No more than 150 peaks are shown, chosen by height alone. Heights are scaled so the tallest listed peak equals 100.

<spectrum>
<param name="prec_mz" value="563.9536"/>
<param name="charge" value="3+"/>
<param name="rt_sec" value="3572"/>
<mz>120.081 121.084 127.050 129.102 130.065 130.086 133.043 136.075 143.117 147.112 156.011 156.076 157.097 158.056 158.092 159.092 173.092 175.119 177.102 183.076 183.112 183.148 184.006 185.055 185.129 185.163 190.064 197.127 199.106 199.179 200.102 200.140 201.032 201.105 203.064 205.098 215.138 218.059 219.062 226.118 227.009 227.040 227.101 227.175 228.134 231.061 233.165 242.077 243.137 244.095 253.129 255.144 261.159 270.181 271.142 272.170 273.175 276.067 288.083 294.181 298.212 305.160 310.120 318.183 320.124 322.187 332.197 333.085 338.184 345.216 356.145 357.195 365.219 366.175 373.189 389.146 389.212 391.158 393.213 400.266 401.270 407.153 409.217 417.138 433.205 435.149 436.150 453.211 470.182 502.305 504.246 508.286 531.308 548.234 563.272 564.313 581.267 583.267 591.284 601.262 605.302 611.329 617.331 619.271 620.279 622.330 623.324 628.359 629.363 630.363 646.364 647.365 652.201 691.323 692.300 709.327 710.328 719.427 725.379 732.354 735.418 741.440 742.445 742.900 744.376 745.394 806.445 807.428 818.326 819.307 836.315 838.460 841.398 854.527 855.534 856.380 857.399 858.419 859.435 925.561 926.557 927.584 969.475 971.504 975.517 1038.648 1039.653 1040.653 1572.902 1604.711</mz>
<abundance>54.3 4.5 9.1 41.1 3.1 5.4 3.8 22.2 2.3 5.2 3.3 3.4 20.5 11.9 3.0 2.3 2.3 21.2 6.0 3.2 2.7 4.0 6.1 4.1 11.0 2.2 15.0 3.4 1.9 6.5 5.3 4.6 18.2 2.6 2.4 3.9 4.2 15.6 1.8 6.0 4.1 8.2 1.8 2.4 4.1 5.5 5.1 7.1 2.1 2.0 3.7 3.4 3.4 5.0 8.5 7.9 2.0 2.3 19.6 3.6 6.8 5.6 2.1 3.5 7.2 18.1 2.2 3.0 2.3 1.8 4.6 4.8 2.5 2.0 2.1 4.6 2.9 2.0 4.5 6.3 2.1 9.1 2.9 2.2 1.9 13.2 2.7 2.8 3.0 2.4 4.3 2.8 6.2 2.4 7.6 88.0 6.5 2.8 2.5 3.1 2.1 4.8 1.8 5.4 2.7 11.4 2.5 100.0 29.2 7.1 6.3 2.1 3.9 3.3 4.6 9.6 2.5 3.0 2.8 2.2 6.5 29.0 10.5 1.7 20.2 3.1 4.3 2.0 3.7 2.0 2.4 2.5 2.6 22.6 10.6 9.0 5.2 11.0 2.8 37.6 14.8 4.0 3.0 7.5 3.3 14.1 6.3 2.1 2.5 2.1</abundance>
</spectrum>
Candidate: GC(cam)DDGFIALLPMKPR [very high, 99%]
Calculated monoisotopic mass: 1688.8378 Da
Error: +0.7 ppm
Matched intensity: 44%
Bond coverage: 11 of 14
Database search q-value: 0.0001
Protein match: Paternally-expressed gene 3 protein (PEG3, Q9GZU2)
Location: 1195-1209
Observed mass: 1688.839 Da
Assigned peaks:
* 120.081 = imm. F
* 121.084 = imm. F isotope
* 133.043 = imm. C(cam)
* 158.092 = y1-NH3
* 175.119 = y1
* 190.064 = a2
* 218.059 = b2
* 219.062 = b2 isotope
* 255.144 = y2-NH3
* 272.170 = y2
* 273.175 = y2 isotope
* 288.083 = internal DDG
* 298.212 = internal IAL
* 318.183 = internal GFI
* 320.124 = internal DGF
* 332.197 = internal FIA
* 333.085 = b3
* 357.195 = internal PMK
* 400.266 = y3
* 401.270 = y3 isotope
* 433.205 = internal DGFI
* 435.149 = internal DDGF
* 436.150 = internal DDGF isotope
* 531.308 = y4
* 611.329 = y5-NH3
* 628.359 = y5
* 629.363 = y5 isotope
* 630.363 = y5 2nd isotope
* 652.201 = b6
* 741.440 = y6
* 742.445 = y6 isotope
* 836.315 = b8
* 854.527 = y7
* 855.534 = y7 isotope
* 925.561 = y8
* 926.557 = y8 isotope
* 1038.648 = y9
* 1039.653 = y9 isotope
* 1040.653 = y9 2nd isotope

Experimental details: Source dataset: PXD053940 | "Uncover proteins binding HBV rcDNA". organism=Homo sapiens. Sample conditions: strain: HepG2-NTCP-K7; material: cell extract; time: 5 min; extract: streptavidin bead pull-down, urea elution. Digestion: trypsin. Setup: Orbitrap Exploris 480, HCD.